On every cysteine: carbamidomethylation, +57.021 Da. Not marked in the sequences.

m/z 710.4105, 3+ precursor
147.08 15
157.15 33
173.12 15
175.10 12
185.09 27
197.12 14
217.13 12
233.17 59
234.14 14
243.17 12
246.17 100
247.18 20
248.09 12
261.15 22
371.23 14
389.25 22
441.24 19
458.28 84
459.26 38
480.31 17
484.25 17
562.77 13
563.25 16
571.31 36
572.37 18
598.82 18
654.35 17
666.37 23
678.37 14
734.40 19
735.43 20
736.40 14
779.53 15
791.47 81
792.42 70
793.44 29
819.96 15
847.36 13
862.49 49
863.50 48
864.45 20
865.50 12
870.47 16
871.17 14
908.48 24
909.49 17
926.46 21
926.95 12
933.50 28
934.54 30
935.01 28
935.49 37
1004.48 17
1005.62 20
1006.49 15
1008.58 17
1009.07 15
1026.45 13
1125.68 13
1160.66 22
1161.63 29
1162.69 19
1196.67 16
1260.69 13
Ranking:
1) AIELGIPVLTTIELADSFVK [0.99]
Mods: none
Calculated mass: 2128.2031 Da
Precursor error: +3.1 ppm
Explained intensity: 22%
Bonds covered: 9 of 19
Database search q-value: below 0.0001
Protein match: Carbamoyl phosphate synthase arginine-specific large chain (Nmar_1085, A9A4K3)
Species: Nitrosopumilus maritimus
Annotation: y1 (147.08), a2 (157.15), b2 (185.09), y3++ (197.12), y2 (246.17), y4 (480.31), b5 (484.25), y6 (666.37), y7 (779.53), y8 (908.48), y8 iso1 (909.49), b18-H2O++ (933.50), y9-NH3 (1004.48)

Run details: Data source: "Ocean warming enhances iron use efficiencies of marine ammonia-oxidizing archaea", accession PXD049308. Sample species: Nitrosopumilus maritimus SCM1. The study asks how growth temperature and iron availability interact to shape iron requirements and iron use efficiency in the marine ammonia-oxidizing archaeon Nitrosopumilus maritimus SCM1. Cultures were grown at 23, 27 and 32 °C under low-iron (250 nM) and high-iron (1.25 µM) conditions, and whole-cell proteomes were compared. Sample conditions: strain: SCM1; material: whole cells; medium: trace metal clean medium with 1 mM ammonia. The peptides come from proteins digested with trypsin. The instrument in this experiment was Orbitrap Fusion. MS2 resolution: low (0.5 m/z tolerance).